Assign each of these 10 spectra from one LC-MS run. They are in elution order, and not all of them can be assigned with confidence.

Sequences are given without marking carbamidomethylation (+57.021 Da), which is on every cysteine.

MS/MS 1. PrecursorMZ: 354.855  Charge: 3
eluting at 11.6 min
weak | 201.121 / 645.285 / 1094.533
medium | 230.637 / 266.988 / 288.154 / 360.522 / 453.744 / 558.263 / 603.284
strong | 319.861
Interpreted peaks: 230.64 y3^2+, 288.15 b2, 201.12 b3^2+, 603.28 b5, 558.26 y4-NH3, 645.29 y5-NH3
Candidate peptides:
1. RMLSDRER (prob. 90%)
Modified residues: none; Molecular formula: C41H75N17O14S; Matched intensity: 43%; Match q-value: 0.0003; Protein match: Lamin-B1 (Lmnb1, P14733); Protein positions: 338-345; Observed mass: 1061.543 Da

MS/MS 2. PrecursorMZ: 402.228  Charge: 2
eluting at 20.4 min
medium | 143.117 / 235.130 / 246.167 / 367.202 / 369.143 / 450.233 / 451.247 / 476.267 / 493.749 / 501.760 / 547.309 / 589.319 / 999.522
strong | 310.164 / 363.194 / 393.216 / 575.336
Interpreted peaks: 363.19 y3, 476.27 y4, 575.34 y5
Candidate peptides:
1. DLVLESK (prob. 95%)
Modified residues: none; Molecular formula: C35H62N8O13; Matched intensity: 33%; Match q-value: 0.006; Protein match: Protein phosphatase 1 regulatory subunit 12C (Ppp1r12c, Q3UMT1); Protein positions: 667-673; Observed mass: 802.441 Da

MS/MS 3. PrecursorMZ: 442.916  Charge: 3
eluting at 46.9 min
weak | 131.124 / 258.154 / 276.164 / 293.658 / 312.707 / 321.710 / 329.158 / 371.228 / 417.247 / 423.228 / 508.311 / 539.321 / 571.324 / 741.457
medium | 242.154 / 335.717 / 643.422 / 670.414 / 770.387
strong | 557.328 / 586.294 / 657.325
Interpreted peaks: 423.23 y3, 586.29 y4, 657.33 y5, 557.33 b5, 670.41 b6, 335.72 b6^2+, 741.46 b7, 371.23 b7^2+, 539.32 b5-H2O
Candidate peptides:
1. SKVELIAYFEK (prob. 90%)
Modified residues: none; Molecular formula: C63H99N13O18; Matched intensity: 66%; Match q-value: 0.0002; Protein match: Methyl-CpG-binding protein 2 (Mecp2, Q9Z2D6); Protein positions: 134-144; Observed mass: 1325.726 Da

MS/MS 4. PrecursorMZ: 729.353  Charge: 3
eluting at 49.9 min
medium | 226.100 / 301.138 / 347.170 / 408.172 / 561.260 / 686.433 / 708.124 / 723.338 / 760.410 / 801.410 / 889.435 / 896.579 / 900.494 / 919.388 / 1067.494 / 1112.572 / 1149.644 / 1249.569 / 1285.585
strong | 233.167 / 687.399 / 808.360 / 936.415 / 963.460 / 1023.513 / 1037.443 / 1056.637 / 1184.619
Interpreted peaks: 808.36 y7, 936.42 y8, 1037.44 y9, 963.46 y17^2+, 561.26 b5, 760.41 b7, 889.44 b8, 919.39 y8-NH3, 233.17 a2, 723.34 parent-H2O^3+
Candidate peptides:
1. LFDANKAELFTQSCADLDK (prob. 90%)
Modified residues: only the fixed ones; Molecular formula: C95H148N24O33S; Matched intensity: 44%; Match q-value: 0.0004; Protein match: Spectrin beta chain, non-erythrocytic 1 (Sptbn1, Q62261); Protein positions: 1376-1394; Observed mass: 2185.037 Da

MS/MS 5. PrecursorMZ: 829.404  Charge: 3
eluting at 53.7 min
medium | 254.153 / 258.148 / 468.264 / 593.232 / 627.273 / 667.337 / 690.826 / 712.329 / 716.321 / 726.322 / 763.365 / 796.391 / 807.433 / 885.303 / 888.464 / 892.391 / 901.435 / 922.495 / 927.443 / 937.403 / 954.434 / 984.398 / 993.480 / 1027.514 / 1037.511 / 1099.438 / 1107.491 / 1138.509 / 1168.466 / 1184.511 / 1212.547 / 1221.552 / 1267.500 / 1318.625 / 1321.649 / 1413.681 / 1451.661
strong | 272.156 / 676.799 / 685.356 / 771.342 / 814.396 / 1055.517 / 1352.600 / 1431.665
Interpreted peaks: 593.23 y5, 892.39 y8, 1107.49 y10, 1431.67 y13, 716.32 y13^2+, 901.44 y16^2+, 993.48 y18^2+, 685.36 b7, 814.40 b8, 1055.52 b10, 667.34 b7-H2O, 796.39 b8-H2O, 1037.51 b10-H2O
Candidate peptides:
1. TQDGVALEIQPLNSQEGLDSEDK (prob. 90%)
Modified residues: none; Molecular formula: C103H168N28O43; Matched intensity: 35%; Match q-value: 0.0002; Protein match: Plasma membrane calcium-transporting ATPase 4 (Atp2b4, Q6Q477); Protein positions: 316-338; Observed mass: 2485.190 Da

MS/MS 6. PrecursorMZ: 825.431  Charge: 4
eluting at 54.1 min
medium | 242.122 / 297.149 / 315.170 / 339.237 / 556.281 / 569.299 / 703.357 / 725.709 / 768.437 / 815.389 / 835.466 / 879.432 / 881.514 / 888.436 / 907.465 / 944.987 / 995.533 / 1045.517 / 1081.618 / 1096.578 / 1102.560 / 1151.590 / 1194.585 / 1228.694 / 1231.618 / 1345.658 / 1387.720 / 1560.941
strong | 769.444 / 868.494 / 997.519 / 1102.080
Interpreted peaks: 868.49 y8, 997.52 y9, 1096.58 y10, 1387.72 y24^2+, 995.53 y26^3+, 315.17 b3, 1045.52 b18^2+, 1102.08 b19^2+, 1151.59 b20^2+
Candidate peptides:
1. NSLPLQEEENRVHIQSSQIVESSGLYTLK (prob. 60%)
2. something unlisted (prob. 40%)
Observed mass: 3297.695 Da

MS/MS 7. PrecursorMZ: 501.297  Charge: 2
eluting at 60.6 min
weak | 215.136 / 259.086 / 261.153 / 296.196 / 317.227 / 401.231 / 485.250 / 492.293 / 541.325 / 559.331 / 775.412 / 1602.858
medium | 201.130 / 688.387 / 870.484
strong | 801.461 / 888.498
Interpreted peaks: 688.39 y6, 801.46 y7, 888.50 y8, 541.33 y5-H2O, 870.48 y8-H2O, 296.20 b3-H2O, 492.29 parent-H2O^2+
Candidate peptides:
1. LSLEELLGK (prob. 85%)
2. something unlisted (prob. 15%)
Modified residues: none; Molecular formula: C45H80N10O15; Matched intensity: 71%; Observed mass: 1000.579 Da

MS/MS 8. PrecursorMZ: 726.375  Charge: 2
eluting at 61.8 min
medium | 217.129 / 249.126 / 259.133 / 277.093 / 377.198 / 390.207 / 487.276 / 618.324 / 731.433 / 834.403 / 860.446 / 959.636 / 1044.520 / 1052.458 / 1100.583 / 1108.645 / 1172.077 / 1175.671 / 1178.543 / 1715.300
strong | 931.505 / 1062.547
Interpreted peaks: 377.20 y3, 731.43 y6, 931.51 y8, 1062.55 y9, 390.21 b3, 834.40 b7, 259.13 y2-NH3, 1044.52 y9-H2O, 249.13 a2
Candidate peptides:
1. EFIMAELLQTEK (prob. 45%)
2. EFIMAELIQTEK (prob. 45%)
Mass alone cannot separate the I and L versions.
Observed mass: 1450.735 Da

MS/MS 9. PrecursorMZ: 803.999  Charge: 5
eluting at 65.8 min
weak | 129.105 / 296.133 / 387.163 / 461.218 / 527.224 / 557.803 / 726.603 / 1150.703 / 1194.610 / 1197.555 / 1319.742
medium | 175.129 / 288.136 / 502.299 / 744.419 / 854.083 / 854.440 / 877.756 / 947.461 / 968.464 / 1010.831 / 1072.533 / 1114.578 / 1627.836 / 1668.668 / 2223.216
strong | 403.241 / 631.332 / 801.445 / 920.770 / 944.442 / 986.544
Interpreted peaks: 502.30 y4, 631.33 y5, 744.42 y6, 801.45 y7, 986.54 y9, 1114.58 y10, 557.80 y10^2+, 947.46 b15^2+, 1072.53 b17^2+, 854.08 b20^3+, 877.76 b21^3+, 920.77 b22^3+, 944.44 b23^3+, 1010.83 b25^3+, 288.14 internal TW
Candidate peptides:
1. RCEQVQPGYFRPFLDHLTWEAEAAQGQGLEVVER (prob. 90%)
Modified residues: only the fixed ones; Molecular formula: C178H267N51O54S; Matched intensity: 67%; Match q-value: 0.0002; Protein match: Laminin subunit beta-2 (Lamb2, Q61292); Protein positions: 554-587; Observed mass: 4014.959 Da

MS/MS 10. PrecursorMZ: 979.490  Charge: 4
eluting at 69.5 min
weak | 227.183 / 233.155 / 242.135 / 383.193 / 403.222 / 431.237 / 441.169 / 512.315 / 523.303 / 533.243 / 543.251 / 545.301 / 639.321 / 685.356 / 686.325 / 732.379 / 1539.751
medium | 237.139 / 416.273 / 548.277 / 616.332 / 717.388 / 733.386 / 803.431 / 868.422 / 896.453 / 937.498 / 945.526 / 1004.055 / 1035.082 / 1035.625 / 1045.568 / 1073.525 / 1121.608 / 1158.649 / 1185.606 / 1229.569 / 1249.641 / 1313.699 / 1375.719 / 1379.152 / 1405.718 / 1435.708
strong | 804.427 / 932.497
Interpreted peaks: 545.30 y4, 616.33 y5, 717.39 y6, 804.43 y7, 932.50 y8, 1045.57 y9, 1158.65 y10, 1035.08 y19^2+, 1249.64 y23^2+, 1313.70 y25^2+, 1405.72 y27^2+, 937.50 y27^3+, 732.38 b6, 1379.15 b27^2+, 1435.71 b28^2+
Candidate peptides:
1. FLCTPLAAACPSGAEQGDAAGERAELLLLQSTAEQLR (prob. 90%)
Modified residues: only the fixed ones; Molecular formula: C166H272N48O57S2; Matched intensity: 51%; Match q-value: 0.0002; Protein match: Neuronal pentraxin receptor (Nptxr, Q99J85); Protein positions: 93-129; Observed mass: 3913.931 Da

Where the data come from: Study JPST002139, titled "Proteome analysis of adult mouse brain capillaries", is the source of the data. The sample material stems from Mus musculus. Sample conditions: time: adult. The protein sample was treated with trypsin for digestion. Instrument | TripleTOF 5600.